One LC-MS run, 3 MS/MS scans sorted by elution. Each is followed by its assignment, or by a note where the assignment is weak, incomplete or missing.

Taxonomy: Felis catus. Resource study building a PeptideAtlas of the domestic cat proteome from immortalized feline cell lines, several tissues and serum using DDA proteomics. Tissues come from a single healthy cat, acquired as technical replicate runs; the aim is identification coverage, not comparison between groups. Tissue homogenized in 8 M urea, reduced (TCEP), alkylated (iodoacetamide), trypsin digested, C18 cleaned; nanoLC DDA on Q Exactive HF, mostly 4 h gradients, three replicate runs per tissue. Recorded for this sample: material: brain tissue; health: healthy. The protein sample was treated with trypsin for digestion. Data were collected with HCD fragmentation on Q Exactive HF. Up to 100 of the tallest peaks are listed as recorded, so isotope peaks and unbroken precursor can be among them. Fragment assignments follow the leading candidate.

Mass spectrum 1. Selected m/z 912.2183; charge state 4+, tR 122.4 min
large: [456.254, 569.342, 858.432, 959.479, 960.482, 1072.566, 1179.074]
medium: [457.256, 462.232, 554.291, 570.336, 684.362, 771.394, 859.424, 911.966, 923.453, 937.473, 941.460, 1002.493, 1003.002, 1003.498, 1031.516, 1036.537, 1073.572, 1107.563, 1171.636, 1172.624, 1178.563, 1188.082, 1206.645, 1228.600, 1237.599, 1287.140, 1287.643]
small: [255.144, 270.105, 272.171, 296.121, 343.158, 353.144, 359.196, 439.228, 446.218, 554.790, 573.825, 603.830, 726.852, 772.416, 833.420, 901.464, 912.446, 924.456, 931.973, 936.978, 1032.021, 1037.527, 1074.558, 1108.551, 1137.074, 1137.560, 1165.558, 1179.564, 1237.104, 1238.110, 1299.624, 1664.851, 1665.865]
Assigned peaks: 272.171 [y2], 359.196 [y3], 456.254 [y4], 569.342 [y5], 684.362 [y6], 771.394 [y7], 858.432 [y8], 959.479 [y9], 1072.566 [y10], 1171.636 [y11], 923.453 [b8], 462.232 [b8²⁺], 1036.537 [b9], 1107.563 [b10], 554.291 [b10²⁺], 1206.645 [b11], 603.830 [b11²⁺], 726.852 [b13²⁺], 1664.851 [b15], 901.464 [b16²⁺], 936.978 [b17²⁺], 1002.493 [b18²⁺], 1137.074 [b21²⁺], 1237.104 [b23²⁺], 255.144 [y2-NH3], 439.228 [y4-NH3], 941.460 [y9-H2O], 1178.563 [b22-H2O²⁺], 1228.600 [b23-NH3²⁺], 270.105 [GPD internal], 457.256 [y4 M+1], 554.790 [b10²⁺ M+1], 924.456 [b8 M+1], 937.473 [b17²⁺ M+1], 960.482 [y9 M+1], 1003.002 [b18²⁺ M+1], 1003.498 [b18²⁺ M+2], 1073.572 [y10 M+1], 1179.074 [b22-H2O²⁺ M+1], 1237.599 [b23²⁺ M+1], 1238.110 [b23²⁺ M+2], 1665.865 [b15 M+1]
Hits: {"KIHSQEEALAVMDVLHAMGPDTVVITSSDLPSPR selected as M+2": 0.99}

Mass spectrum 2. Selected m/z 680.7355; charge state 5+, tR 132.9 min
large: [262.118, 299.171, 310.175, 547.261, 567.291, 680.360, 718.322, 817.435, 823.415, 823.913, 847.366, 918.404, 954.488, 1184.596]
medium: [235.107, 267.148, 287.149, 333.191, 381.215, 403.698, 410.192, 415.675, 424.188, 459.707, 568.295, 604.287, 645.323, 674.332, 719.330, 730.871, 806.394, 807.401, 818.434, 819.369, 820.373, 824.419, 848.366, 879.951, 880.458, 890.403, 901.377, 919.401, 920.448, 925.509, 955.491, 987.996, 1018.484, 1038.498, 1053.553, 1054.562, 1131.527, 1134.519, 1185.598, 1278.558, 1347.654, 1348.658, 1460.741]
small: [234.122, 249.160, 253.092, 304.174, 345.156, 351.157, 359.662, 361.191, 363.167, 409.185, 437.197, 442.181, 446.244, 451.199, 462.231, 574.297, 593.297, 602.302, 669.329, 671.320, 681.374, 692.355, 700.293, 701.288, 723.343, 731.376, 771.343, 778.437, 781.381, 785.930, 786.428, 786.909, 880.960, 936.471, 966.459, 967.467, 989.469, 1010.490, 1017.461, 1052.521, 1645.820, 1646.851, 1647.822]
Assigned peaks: 310.175 [y2], 381.215 [y3], 567.291 [y4], 817.435 [y6], 954.488 [y7], 1053.553 [y8], 1184.596 [y9], 1347.654 [y10], 674.332 [y10²⁺], 1460.741 [y11], 730.871 [y11²⁺], 1645.820 [y13], 823.415 [y13²⁺], 879.951 [y14²⁺], 304.174 [b2], 547.261 [b4], 604.287 [b5], 718.322 [b6], 359.662 [b6²⁺], 847.366 [b7], 424.188 [b7²⁺], 918.404 [b8], 459.707 [b8²⁺], 1017.461 [b9], 1131.527 [b11], 1278.558 [b12], 1052.521 [y17-NH3²⁺], 287.149 [b2-NH3], 701.288 [b6-NH3], 351.157 [b6-NH3²⁺], 415.675 [b7-NH3²⁺], 901.377 [b8-NH3], 451.199 [b8-NH3²⁺], 819.369 [a7], 890.403 [a8], 989.469 [a9], 235.107 [FS internal], 262.118 [GGF internal], 299.171 [QIG internal], 409.185 [GGFF internal], 462.231 [GQLY internal], 568.295 [y4 M+1], 719.330 [b6 M+1], 731.376 [y11²⁺ M+1], 818.434 [y6 M+1], 820.373 [a7 M+1], 823.913 [y13²⁺ M+1], 824.419 [y13²⁺ M+2], 848.366 [b7 M+1], 880.458 [y14²⁺ M+1], 880.960 [y14²⁺ M+2], 919.401 [b8 M+1], 955.491 [y7 M+1], 1054.562 [y8 M+1], 1185.598 [y9 M+1], 1348.658 [y10 M+1]
Hits: {"FRQDGNEAVGGFFSQIGQLYMVHHLWAYK selected as M+1": 0.70, "FRQDGNEAVGGFFSQ[Deamidated]IGQLYMVHHLWAYK": 0.25}
The extra dalton could be deamidation or an isotope peak.

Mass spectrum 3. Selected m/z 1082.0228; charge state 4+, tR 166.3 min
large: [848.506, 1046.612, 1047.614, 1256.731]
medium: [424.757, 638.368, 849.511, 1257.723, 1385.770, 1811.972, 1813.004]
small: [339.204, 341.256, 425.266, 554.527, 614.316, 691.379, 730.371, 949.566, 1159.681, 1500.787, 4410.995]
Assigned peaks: 638.368 [y6], 848.506 [y8], 424.757 [y8²⁺], 949.566 [y9], 1046.612 [y10], 1159.681 [y11], 1256.731 [y12], 1385.770 [y13], 1500.787 [y14], 1811.972 [y17], 849.511 [y8 M+1], 1047.614 [y10 M+1]
Hits: {"ALALTGNQGIEAAMDWLMEHEDDPDVDEPLPTPLGHVLGR selected as M+2": 0.45, "ALALTGN[Deamidated]QGIEAAMDWLMEHEDDPDVDEPLPTPLGHVLGR selected as M+1": 0.10}
The extra dalton could be deamidation or an isotope peak.